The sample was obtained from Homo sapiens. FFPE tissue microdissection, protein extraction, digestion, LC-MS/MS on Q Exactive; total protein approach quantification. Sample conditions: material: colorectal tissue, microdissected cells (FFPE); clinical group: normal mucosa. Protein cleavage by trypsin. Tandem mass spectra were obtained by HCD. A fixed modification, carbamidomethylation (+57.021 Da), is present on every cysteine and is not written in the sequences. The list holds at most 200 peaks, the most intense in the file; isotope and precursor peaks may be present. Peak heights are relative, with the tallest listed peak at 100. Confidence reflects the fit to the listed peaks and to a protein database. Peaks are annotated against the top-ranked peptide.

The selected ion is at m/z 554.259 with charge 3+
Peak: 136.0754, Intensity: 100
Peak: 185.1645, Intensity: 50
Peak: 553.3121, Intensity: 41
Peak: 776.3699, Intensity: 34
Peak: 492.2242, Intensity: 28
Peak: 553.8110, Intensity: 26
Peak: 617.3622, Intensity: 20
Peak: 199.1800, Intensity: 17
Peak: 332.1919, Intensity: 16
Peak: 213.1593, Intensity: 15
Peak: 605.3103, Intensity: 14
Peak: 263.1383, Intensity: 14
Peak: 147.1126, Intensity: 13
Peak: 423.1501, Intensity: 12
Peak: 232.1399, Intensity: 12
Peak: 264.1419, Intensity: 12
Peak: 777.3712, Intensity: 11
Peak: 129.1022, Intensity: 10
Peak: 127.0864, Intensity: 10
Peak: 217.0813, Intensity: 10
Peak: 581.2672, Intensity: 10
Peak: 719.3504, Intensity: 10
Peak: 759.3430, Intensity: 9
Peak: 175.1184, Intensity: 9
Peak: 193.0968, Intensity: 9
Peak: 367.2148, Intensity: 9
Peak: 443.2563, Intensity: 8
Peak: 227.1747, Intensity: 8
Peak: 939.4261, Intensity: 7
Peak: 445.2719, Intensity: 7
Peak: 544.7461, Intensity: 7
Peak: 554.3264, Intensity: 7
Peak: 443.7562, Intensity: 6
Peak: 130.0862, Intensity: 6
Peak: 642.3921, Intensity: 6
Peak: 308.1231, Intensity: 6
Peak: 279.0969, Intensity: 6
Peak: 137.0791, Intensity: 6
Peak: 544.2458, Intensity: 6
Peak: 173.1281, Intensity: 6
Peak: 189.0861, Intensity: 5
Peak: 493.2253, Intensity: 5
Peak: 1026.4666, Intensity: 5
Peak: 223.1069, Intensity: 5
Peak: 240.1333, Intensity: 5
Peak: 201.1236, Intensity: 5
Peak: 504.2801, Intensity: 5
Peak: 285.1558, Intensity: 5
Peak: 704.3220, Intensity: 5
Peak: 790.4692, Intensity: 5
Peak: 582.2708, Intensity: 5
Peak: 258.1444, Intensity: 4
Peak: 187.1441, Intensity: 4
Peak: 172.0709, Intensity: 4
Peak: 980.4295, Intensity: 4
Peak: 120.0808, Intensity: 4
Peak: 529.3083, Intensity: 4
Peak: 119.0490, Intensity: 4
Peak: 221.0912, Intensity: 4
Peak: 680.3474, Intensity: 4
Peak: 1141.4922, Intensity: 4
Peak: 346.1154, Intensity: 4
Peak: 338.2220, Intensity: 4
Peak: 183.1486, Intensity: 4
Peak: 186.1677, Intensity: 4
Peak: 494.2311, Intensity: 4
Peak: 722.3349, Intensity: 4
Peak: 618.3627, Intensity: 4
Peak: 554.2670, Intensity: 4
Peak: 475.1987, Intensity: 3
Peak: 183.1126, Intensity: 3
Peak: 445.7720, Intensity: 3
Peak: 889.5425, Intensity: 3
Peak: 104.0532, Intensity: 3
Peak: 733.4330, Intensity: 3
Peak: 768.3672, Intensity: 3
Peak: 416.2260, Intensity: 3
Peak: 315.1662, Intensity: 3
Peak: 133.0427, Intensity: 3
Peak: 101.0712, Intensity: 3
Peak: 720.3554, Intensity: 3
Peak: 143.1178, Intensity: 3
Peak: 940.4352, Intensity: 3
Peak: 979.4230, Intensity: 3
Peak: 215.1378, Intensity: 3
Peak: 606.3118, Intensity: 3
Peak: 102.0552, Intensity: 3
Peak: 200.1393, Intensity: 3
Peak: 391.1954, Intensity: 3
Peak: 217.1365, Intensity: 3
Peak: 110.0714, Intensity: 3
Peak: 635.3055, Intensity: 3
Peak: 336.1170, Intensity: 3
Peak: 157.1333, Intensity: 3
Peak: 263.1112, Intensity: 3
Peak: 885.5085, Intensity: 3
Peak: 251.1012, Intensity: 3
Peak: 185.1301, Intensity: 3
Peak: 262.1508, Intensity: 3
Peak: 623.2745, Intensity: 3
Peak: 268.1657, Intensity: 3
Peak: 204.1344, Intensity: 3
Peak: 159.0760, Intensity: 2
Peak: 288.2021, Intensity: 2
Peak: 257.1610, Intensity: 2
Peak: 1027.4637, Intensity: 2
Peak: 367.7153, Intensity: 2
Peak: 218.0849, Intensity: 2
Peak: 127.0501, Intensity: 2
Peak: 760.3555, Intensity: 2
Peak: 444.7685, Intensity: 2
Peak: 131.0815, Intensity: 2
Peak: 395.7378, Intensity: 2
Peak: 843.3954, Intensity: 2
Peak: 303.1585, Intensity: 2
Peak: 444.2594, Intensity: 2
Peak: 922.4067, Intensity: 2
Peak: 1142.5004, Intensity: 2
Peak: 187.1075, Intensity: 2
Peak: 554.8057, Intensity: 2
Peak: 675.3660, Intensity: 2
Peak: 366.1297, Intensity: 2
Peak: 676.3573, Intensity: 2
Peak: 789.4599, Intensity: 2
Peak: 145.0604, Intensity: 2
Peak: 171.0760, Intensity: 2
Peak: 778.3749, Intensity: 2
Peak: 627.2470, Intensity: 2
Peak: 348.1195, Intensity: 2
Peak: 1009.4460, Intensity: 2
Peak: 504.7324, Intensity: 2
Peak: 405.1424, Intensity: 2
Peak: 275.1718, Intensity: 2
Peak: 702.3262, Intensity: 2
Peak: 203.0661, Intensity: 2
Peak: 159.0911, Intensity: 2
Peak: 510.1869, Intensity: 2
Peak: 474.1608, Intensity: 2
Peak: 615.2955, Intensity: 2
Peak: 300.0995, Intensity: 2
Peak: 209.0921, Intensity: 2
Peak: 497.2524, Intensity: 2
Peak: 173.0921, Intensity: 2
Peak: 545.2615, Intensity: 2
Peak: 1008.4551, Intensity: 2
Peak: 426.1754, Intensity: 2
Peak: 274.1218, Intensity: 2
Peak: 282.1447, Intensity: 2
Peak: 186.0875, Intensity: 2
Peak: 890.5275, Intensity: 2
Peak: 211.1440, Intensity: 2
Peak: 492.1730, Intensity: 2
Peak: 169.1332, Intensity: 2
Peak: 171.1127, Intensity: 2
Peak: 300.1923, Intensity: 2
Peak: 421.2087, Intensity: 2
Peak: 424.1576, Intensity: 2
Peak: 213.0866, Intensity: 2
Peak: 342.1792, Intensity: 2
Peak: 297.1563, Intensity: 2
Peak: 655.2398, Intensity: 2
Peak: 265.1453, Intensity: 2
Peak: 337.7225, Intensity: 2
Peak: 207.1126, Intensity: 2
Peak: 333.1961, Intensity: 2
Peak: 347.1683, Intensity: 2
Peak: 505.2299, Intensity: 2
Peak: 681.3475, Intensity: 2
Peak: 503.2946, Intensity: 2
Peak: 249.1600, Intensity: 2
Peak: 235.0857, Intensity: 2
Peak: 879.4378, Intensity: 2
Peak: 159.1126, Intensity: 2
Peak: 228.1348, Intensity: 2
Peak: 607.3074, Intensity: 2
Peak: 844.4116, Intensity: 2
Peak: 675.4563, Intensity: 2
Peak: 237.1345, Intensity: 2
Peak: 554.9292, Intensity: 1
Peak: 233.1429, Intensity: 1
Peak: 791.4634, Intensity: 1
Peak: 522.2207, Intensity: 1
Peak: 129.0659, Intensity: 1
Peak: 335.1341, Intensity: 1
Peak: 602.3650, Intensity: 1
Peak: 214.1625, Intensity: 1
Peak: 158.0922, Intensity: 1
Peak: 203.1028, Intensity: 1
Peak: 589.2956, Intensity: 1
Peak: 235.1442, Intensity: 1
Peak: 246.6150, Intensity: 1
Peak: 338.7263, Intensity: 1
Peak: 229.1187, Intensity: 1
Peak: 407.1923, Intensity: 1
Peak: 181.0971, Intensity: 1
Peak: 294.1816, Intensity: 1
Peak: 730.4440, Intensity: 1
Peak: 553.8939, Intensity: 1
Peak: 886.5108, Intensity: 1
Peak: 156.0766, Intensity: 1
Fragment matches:
- imm(Y), 136.0754
- a2+, 185.1645
- y7+, 776.3699
- y4+, 492.2242
- y3+, 332.1919
- b2+, 213.1593
- y5+, 605.3103
- y1+, 147.1126
- int(SGYD), 423.1501
- y7+ iso1, 777.3712
- y1-H2O+, 129.1022
- y6+, 719.3504
- y7-NH3+, 759.3430
- int(GY-CO), 193.0968
- y8+, 939.4261
- y1-NH3+, 130.0862
- int(SGY), 308.1231
- int(YD), 279.0969
- imm(Y) iso1, 137.0791
- y4+ iso1, 493.2253
- y9+, 1026.4666
- int(SY-CO), 223.1069
- int(GNI), 285.1558
- b7-H2O+, 704.3220
- y2-NH3+, 258.1444
- int(GN), 172.0709
- int(GY), 221.0912
- y10+, 1141.4922
- int(CGQ), 346.1154
- a2+ iso1, 186.1677
- y4+ iso2, 494.2311
- b7+, 722.3349
- y4-NH3+, 475.1987
- y3-NH3+, 315.1662
- imm(C(cam)), 133.0427
- imm(Q), 101.0712
- y6+ iso1, 720.3554
- y8+ iso1, 940.4352
- y5+ iso1, 606.3118
- int(NI-CO), 200.1393
- b6+, 635.3055
- int(GYD), 336.1170
- int(SY), 251.1012
- y2-H2O+, 257.1610
- y9+ iso1, 1027.4637
- int(SG-H2O), 127.0501
- y5++, 303.1585
- y8-NH3+, 922.4067
- y10+ iso1, 1142.5004
- int(VS), 187.1075
- int(YDS), 366.1297
- int(SG), 145.0604
- y7+ iso2, 778.3749
- int(YDS-H2O), 348.1195
- y9-NH3+, 1009.4460
- y9-H2O++, 504.7324
- y2+, 275.1718
- y6-NH3+, 702.3262
- int(DS), 203.0661
- y9-H2O+, 1008.4551
- int(IC), 274.1218
- int(GQ), 186.0875
- b3+, 300.1923
- int(SGYD) iso1, 424.1576
- y3+ iso1, 333.1961
- y9-H2O++ iso1, 505.2299
- int(VS-CO), 159.1126
- int(NI), 228.1348
- a6+, 607.3074
- int(YGN), 335.1341
- b2+ iso1, 214.1625
- int(GQ-CO), 158.0922
- y4++, 246.6150
- int(VSGY), 407.1923
Putative IDs:
1) LVSGYDSYGNICGQK | secure, 99%
Chemical formula: C71H109N19O25S | Intensity explained: 50% | Order taken from the database: L1-V2, G4-Y5